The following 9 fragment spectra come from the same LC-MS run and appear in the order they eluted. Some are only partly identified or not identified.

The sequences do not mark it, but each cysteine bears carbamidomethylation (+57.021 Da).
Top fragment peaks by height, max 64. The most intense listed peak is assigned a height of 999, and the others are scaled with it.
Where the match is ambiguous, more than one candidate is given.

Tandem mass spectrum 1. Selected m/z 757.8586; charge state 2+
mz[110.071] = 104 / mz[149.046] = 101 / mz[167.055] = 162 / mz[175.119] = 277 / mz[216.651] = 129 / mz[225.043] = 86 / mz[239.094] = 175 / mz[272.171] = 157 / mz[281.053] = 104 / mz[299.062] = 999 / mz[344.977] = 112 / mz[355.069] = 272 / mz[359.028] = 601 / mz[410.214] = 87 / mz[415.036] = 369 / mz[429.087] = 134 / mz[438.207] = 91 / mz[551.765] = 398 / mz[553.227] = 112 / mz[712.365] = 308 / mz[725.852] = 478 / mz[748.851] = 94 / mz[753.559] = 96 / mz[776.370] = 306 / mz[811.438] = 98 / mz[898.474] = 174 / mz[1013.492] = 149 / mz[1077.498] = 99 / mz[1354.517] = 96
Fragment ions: 175.119: y1, 272.171: y2, 776.370: y8, 1077.498: y11, 438.207: b5, 811.438: y9-CH4SO, 898.474: y10-CH4SO, 1013.492: y11-CH4SO, 410.214: a5, 725.852: parent-CH4SO++, 748.851: parent-H2O++, 110.071: immonium H
Putative peptide: AATGHDSVGATAGM(ox)PR (confidence 0.90)
Precursor mass error: +5.5 ppm | Matched intensity: 33% | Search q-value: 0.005

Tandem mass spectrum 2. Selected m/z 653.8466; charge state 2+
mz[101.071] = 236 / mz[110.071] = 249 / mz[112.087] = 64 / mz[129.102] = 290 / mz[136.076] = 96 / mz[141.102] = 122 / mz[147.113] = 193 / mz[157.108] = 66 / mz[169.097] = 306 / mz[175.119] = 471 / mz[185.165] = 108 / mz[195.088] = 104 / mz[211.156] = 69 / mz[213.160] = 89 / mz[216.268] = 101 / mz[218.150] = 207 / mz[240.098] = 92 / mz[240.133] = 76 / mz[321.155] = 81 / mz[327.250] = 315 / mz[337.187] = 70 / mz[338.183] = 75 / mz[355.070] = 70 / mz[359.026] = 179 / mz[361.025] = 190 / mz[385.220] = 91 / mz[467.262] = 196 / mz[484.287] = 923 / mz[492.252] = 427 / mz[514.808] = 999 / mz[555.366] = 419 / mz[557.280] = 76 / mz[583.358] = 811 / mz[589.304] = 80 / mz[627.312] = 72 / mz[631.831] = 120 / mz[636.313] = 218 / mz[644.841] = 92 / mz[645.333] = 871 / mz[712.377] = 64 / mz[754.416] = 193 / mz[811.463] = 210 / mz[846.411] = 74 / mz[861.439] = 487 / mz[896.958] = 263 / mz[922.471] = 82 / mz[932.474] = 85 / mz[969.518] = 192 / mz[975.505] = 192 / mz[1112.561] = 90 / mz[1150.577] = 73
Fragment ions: 175.119: y1, 338.183: y2, 922.471: y8, 1150.577: y10, 385.220: b3, 754.416: b7, 969.518: b9, 157.108: y1-H2O, 321.155: y2-NH3, 644.841: parent-H2O++, 645.333: parent-NH3++, 101.071: immonium Q, 112.087: immonium R-NH3, 136.076: immonium Y
Putative peptide: RVEQAAVTNYR (confidence 0.99)
Precursor mass error: -0.2 ppm | Matched intensity: 24% | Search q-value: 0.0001

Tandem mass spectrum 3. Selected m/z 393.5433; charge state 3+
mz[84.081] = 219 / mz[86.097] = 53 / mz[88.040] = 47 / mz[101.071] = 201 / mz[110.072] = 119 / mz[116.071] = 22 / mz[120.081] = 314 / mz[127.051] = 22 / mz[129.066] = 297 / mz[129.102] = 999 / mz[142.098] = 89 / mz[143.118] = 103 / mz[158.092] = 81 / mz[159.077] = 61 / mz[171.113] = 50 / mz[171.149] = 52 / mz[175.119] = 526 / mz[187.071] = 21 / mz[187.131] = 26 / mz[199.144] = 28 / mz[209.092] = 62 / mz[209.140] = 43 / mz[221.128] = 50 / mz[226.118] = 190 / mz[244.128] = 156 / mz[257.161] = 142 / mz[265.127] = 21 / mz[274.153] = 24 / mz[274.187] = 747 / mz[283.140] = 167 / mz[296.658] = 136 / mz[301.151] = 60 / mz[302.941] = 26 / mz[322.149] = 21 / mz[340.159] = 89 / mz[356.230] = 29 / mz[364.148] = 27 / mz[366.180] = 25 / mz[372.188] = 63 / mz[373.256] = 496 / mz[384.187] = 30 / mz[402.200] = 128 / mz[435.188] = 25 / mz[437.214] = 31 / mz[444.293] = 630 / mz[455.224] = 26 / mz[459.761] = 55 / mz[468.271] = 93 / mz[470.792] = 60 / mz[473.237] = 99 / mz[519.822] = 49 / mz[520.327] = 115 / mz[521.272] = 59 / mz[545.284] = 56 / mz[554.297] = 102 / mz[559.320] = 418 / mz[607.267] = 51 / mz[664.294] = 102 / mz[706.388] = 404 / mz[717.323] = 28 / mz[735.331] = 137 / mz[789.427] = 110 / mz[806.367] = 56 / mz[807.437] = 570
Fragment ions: 175.119: y1, 274.187: y2, 373.256: y3, 187.131: y3++, 444.293: y4, 559.320: y5, 706.388: y6, 807.437: y7, 468.271: y8++, 554.297: y10++, 129.066: b2, 372.188: b4, 473.237: b5, 735.331: b7, 806.367: b8, 158.092: y1-NH3, 257.161: y2-NH3, 356.230: y3-NH3, 789.427: y7-H2O, 459.761: y8-NH3++, 545.284: y10-H2O++, 455.224: b5-H2O, 717.323: b7-H2O, 101.071: a2, 143.118: AV-CO internal, 159.077: DA-CO internal, 171.113: AV internal, 171.149: VV-CO internal, 187.071: DA internal, 199.144: VV internal, 244.128: DK internal, 301.151: GDK internal, 364.148: TFD internal, 402.200: GDKT internal, 435.188: TFDA internal, 84.081: immonium K-NH3, 88.040: immonium D, 120.081: immonium F
Putative peptide: AGDKTFDAVVR (confidence 0.99)
Precursor mass error: -0.9 ppm | Matched intensity: 72% | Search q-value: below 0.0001

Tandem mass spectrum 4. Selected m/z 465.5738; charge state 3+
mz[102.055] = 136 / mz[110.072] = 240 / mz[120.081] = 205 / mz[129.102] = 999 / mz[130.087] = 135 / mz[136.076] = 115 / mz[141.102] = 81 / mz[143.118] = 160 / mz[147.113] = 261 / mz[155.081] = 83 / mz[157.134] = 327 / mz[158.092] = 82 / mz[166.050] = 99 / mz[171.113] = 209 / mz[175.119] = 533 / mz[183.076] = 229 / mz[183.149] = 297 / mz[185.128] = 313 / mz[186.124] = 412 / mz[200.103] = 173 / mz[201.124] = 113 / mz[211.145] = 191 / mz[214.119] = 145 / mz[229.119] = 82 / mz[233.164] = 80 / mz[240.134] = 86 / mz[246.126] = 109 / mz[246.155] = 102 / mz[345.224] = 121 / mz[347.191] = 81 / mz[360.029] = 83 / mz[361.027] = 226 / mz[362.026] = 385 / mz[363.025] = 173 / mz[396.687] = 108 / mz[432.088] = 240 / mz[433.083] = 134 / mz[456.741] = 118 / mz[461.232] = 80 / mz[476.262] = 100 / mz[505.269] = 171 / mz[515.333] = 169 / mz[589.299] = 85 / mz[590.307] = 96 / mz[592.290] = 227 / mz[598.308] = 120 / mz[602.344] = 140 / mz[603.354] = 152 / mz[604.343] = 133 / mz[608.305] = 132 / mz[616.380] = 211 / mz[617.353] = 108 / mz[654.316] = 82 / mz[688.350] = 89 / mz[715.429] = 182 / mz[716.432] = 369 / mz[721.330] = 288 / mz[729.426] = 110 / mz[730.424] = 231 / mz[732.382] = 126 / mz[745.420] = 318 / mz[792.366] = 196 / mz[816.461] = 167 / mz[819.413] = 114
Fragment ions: 147.113: y1, 598.308: y10++, 200.103: b2, 129.102: y1-H2O, 130.087: y1-NH3, 792.366: y6-H2O, 396.687: y6-H2O++, 461.232: y7-NH3++, 589.299: y10-H2O++, 183.076: b2-NH3, 102.055: immonium E, 120.081: immonium F
Putative peptide: AQGTVKWFNSEK (confidence 0.60)

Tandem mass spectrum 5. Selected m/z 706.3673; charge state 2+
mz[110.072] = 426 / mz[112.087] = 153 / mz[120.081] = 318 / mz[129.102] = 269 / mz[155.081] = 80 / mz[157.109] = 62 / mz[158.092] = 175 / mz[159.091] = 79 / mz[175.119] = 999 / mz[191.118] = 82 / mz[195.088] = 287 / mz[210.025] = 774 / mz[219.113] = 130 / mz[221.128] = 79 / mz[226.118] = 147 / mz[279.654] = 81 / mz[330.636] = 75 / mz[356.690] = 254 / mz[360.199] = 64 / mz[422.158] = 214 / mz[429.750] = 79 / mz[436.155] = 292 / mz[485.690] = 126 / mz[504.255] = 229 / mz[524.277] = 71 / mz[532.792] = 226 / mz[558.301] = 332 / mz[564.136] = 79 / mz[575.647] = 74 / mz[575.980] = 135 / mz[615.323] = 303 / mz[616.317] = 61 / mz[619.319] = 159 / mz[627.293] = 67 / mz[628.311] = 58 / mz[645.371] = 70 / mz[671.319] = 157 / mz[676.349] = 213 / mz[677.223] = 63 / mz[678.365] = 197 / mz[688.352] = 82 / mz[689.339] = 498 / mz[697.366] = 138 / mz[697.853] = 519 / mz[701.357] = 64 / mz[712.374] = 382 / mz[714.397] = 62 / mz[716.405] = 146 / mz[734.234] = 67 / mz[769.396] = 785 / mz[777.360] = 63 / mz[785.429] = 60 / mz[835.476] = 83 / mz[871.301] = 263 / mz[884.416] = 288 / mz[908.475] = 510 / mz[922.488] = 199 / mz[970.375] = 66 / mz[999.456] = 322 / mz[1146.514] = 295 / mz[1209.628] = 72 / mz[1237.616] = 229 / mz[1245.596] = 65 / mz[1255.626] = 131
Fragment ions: 175.119: y1, 627.293: y4, 908.475: y7, 532.792: y8++, 219.113: b2, 504.255: b4, 714.397: b6, 785.429: b7, 922.488: b8, 1237.616: b10, 619.319: b10++, 157.109: y1-H2O, 158.092: y1-NH3, 524.277: y8-NH3++, 191.118: a2, 697.366: parent-H2O++, 697.853: parent-NH3++, 110.072: immonium H, 112.087: immonium R-NH3, 120.081: immonium F, 159.091: immonium W
Putative peptide: FAERPLAHWER (confidence 0.99)
Precursor mass error: +3.1 ppm | Matched intensity: 37% | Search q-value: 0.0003

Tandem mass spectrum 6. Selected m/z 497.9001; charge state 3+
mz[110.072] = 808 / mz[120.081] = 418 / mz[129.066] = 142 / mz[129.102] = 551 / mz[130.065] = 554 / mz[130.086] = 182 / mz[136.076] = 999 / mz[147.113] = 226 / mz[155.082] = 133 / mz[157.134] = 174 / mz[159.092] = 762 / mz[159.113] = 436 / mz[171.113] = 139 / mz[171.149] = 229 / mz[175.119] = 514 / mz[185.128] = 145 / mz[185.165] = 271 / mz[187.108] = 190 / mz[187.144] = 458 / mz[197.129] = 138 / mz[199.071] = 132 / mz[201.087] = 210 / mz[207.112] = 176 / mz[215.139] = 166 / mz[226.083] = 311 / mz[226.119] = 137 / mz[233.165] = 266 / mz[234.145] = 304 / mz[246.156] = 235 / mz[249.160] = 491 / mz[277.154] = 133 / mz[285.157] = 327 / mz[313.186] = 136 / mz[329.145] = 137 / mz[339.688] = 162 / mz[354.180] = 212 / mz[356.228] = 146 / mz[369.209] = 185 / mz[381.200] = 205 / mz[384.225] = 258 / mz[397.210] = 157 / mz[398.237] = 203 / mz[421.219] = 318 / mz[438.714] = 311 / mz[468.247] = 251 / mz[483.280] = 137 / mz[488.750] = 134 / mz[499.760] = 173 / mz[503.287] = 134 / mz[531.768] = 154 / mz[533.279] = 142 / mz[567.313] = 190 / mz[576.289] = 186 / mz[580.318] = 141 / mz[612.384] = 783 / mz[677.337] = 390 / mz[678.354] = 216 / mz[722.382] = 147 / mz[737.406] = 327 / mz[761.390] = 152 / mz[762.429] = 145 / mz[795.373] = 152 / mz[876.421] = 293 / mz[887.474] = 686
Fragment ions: 147.113: y1, 234.145: y2, 397.210: y3, 468.247: y4, 567.313: y5, 761.390: y7, 381.200: y7++, 876.421: y8, 438.714: y8++, 531.768: y10++, 129.102: y1-H2O, 130.086: y1-NH3, 226.083: b2-H2O, 110.072: immonium H, 136.076: immonium Y, 159.092: immonium W
Putative peptide: ENWSVDGHVAYSK (confidence 0.99)
Precursor mass error: -0.4 ppm | Matched intensity: 33% | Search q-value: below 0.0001

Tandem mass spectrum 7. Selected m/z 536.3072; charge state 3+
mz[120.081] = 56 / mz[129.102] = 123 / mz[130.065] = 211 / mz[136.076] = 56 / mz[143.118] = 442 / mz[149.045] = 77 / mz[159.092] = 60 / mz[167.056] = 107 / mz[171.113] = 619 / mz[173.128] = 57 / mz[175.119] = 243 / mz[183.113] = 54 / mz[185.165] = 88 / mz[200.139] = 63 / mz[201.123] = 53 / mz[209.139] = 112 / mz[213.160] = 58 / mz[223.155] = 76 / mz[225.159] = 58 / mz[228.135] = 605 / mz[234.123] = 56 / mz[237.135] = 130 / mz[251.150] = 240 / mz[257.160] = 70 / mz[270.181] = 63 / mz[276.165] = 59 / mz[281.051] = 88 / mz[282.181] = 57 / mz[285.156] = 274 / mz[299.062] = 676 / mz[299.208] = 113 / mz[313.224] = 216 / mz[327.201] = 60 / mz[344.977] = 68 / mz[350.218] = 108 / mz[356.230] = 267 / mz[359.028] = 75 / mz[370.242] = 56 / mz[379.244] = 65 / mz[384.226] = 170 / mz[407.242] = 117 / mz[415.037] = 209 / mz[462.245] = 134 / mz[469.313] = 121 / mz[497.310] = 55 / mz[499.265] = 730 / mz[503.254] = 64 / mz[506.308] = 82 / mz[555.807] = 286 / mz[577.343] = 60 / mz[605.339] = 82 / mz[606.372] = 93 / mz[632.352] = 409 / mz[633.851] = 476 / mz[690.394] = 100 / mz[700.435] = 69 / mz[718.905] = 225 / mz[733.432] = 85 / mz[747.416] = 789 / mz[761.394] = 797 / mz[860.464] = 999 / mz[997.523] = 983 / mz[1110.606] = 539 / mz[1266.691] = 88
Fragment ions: 175.119: y1, 276.165: y2, 462.245: y3, 632.352: y5, 761.394: y6, 860.464: y7, 997.523: y8, 499.265: y8++, 1110.606: y9, 555.807: y9++, 605.339: y10++, 1266.691: y11, 633.851: y11++, 690.394: y12++, 718.905: y13++, 747.416: y14++, 171.113: b2, 228.135: b3, 497.310: b6, 143.118: a2, 200.139: a3, 469.313: a6, 185.165: VL-CO internal, 209.139: HV-CO internal, 213.160: VL internal, 223.155: LH-CO internal, 237.135: HV internal, 251.150: LH internal, 270.181: LGV internal, 285.156: GGLG internal, 327.201: GLGV internal, 350.218: VLH internal, 407.242: GVLH internal, 159.092: immonium W
Putative peptide: LGGLGVLHVEGLWTR (confidence 0.99)
Precursor mass error: +0.4 ppm | Matched intensity: 75% | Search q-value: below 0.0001

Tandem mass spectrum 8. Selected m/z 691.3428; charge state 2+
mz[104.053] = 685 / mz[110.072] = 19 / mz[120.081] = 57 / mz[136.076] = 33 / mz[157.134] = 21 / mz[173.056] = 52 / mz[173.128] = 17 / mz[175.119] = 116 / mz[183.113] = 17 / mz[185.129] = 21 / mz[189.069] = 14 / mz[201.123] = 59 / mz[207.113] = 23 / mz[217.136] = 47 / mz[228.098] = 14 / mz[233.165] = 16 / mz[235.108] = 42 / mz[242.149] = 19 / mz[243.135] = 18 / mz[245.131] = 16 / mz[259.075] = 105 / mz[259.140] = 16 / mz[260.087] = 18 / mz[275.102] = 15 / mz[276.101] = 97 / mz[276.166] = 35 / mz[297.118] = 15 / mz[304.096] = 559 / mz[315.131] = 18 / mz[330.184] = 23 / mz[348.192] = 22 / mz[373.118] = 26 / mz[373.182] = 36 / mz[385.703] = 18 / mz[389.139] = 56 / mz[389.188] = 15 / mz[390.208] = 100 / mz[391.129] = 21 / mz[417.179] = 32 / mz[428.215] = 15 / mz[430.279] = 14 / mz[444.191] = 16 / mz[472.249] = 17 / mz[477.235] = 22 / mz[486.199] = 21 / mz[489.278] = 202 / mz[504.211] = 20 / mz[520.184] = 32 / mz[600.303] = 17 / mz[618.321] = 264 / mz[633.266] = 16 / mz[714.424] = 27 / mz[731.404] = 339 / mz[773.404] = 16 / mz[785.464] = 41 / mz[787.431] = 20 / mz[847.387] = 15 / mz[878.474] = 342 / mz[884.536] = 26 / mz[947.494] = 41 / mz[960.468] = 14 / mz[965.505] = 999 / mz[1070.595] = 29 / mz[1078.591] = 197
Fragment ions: 175.119: y1, 276.166: y2, 390.208: y3, 489.278: y4, 618.321: y5, 731.404: y6, 878.474: y7, 965.505: y8, 1078.591: y9, 173.056: b2, 304.096: b3, 417.179: b4, 504.211: b5, 259.140: y2-NH3, 373.182: y3-NH3, 472.249: y4-NH3, 947.494: y8-H2O, 486.199: b5-H2O, 633.266: b6-H2O, 276.101: a3, 389.188: a4, 173.128: IS-CO internal, 183.113: IS-H2O internal, 189.069: GM internal, 201.123: IS internal, 207.113: SF-CO internal, 217.136: MI-CO internal, 235.108: SF internal, 243.135: LE internal, 245.131: MI internal, 330.184: ISF-H2O internal, 348.192: ISF internal, 477.235: SFLE internal, 104.053: immonium M, 120.081: immonium F
Putative peptide: DGMISFLEVNTR (confidence 0.99)
Precursor mass error: +0.2 ppm | Matched intensity: 86% | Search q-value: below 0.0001

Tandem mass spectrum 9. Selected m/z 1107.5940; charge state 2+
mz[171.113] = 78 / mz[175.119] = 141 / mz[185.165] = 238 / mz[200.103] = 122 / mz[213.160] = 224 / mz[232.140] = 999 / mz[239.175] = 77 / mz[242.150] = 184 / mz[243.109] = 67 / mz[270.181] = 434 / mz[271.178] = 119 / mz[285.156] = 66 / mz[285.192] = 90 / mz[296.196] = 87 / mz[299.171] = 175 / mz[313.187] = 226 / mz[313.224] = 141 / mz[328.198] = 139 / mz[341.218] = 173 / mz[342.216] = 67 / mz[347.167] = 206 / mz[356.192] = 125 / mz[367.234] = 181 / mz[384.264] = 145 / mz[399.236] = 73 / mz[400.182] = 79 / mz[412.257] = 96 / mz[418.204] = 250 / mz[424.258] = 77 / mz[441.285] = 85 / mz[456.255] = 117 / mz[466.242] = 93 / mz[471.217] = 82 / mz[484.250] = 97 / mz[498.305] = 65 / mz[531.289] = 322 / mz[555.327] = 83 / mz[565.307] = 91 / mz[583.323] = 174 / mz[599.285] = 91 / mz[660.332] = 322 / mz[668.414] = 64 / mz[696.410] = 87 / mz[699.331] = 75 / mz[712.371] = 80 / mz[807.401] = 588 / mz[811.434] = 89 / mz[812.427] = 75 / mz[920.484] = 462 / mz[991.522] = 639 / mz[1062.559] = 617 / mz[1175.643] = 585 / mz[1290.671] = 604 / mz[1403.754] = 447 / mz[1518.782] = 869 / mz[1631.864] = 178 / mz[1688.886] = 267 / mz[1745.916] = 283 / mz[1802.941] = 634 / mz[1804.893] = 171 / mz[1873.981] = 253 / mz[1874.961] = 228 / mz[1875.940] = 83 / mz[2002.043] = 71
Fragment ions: 175.119: y1, 232.140: y2, 347.167: y3, 418.204: y4, 531.289: y5, 660.332: y6, 807.401: y7, 920.484: y8, 991.522: y9, 1062.559: y10, 1175.643: y11, 1290.671: y12, 1403.754: y13, 1518.782: y14, 1631.864: y15, 1688.886: y16, 1745.916: y17, 1802.941: y18, 1873.981: y19, 2002.043: y21, 213.160: b2, 270.181: b3, 341.218: b4, 412.257: b5, 583.323: b8, 696.410: b9, 811.434: b10, 565.307: b8-H2O, 185.165: a2, 313.224: a4, 384.264: a5, 555.327: a8, 668.414: a9, 171.113: LG internal, 200.103: GAA internal, 242.150: LGA internal, 243.109: AGGG internal, 285.156: GGGI internal, 313.187: LGAA internal
Putative peptide: VLGAAGGGIDLDLAALFELADGR (confidence 0.99)
Precursor mass error: +1.9 ppm | Matched intensity: 81% | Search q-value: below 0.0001

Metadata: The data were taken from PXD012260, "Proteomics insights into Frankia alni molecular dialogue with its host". Material from Frankia alni ACN14a was analysed. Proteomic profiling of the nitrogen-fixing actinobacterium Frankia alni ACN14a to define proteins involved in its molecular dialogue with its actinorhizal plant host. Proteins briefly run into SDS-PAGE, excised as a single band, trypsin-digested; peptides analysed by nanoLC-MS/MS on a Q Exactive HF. Sample details: strain: ACN14a. Digestion protease: trypsin.